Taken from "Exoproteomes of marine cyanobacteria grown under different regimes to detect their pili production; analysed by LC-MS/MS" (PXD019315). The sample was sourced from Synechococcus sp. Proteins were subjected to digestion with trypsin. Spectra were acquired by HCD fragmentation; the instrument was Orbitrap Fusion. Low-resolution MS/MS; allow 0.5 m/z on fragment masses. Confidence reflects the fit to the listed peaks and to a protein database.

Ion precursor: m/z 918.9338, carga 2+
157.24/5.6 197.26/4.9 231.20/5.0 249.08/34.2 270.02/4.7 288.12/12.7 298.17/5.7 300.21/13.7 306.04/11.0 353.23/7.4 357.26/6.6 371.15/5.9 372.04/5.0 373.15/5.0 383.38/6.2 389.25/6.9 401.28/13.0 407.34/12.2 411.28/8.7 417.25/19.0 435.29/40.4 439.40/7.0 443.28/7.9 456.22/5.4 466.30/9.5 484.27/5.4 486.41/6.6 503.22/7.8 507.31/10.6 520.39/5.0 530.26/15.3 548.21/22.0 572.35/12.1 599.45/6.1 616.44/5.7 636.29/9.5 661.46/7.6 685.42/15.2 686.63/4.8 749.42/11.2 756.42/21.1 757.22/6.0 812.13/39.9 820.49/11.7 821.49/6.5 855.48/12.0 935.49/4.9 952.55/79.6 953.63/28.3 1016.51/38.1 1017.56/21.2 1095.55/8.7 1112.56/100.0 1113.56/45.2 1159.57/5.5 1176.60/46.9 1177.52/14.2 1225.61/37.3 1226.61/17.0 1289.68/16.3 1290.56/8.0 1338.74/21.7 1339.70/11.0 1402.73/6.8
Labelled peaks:
507.31,y4
636.29,y5 +E
749.42,y6 +I
820.49,y7 +A
1016.51,y9 +PV
1176.60,y10 +C(cam)
1289.68,y11 +I
1402.73,y12 +L
249.08,b2 +M(ox)T
306.04,b3 +G
435.29,b4 +E
548.21,b5 +L
661.46,b6 +I
1017.56,b9 +C(cam)PV
157.24,y1-H2O
1159.57,y10-NH3
231.20,b2-H2O
288.12,b3-H2O
417.25,b4-H2O
530.26,b5-H2O
407.34,a4
520.39,a5
1177.52,y10 isotope
1290.56,y11 isotope
Top candidate: M(ox)TGELIC(cam)PVAIEQGM(ox)R - confident, 99%
Calculated mass: 1835.8580 Da; Mass error: -2.7 ppm; Share of listed intensity explained: 38%; Bond coverage: 10 of 15; Order not shown by the fragments: M1-T2, P8-V9, Q13-R16